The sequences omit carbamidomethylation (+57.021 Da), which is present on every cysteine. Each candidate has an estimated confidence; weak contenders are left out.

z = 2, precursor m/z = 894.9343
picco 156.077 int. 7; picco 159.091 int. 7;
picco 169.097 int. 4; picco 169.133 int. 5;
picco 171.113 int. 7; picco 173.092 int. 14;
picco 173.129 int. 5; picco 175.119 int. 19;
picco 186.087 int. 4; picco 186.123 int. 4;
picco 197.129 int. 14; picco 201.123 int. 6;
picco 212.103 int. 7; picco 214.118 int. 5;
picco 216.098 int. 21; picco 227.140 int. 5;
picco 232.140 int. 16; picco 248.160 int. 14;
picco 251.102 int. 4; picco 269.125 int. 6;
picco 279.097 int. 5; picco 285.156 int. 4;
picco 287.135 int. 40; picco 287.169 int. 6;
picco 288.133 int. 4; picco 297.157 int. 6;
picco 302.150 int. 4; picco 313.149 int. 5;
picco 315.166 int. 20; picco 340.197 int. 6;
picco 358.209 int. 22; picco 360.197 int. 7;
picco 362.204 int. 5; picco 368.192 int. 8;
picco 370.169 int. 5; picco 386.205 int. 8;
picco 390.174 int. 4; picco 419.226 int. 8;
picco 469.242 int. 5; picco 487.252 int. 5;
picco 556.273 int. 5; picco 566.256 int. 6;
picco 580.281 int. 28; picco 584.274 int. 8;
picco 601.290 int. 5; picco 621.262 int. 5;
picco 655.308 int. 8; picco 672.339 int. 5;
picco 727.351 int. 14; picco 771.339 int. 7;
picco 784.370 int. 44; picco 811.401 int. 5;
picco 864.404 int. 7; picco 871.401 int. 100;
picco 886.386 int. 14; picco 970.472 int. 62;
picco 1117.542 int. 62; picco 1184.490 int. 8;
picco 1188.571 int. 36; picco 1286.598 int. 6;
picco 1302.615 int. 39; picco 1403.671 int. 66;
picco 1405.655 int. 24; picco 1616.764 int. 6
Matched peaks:
175.12,y1 +R
232.14,y2 +G
360.20,y3 +Q
580.28,y5 +GY
727.35,y6 +F
784.37,y7 +G
871.40,y8 +S
970.47,y9 +V
1117.54,y10 +F
1188.57,y11 +A
1302.62,y12 +N
1403.67,y13 +T
1616.76,y16 +GGV
173.09,b2 +AT
287.14,b4 +GG
386.21,b5 +V
487.25,b6 +T
601.29,b7 +N
672.34,b8 +A
212.10,b3-H2O
269.13,b4-H2O
368.19,b5-H2O
469.24,b6-H2O
584.27,b7-NH3
655.31,b8-NH3
358.21,a5
173.13,int. VT-CO
186.09,int. NA
201.12,int. VT
214.12,int. GGV
216.10,int. TN
297.16,int. VTN-H2O
315.17,int. VTN
Plausible peptides:
  ATGGVTNAFVSGFGYQGR, probability 99%
Modifications: none
Theoretical neutral mass: 1787.8591 Da
Mass error: -2.8 ppm
Intensity explained: 77%
Bond coverage: 14 of 17
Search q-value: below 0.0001
Protein's organism: Ruegeria pomeroyi
Observed mass: 1787.854 Da
Order not shown by the fragments: A1-T2, G14-Y15

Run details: The study covers Alteromonas macleodii and Ruegeria pomeroyi DSS-3. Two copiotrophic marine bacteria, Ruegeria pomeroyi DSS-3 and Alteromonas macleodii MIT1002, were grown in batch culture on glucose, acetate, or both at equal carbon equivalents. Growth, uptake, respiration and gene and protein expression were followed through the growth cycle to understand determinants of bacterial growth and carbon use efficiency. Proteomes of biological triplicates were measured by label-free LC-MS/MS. Conditions of this sample: strain: DSS-3; material: cells; medium: acetate. Proteolytic enzyme: trypsin. The spectra were recorded on Orbitrap Fusion.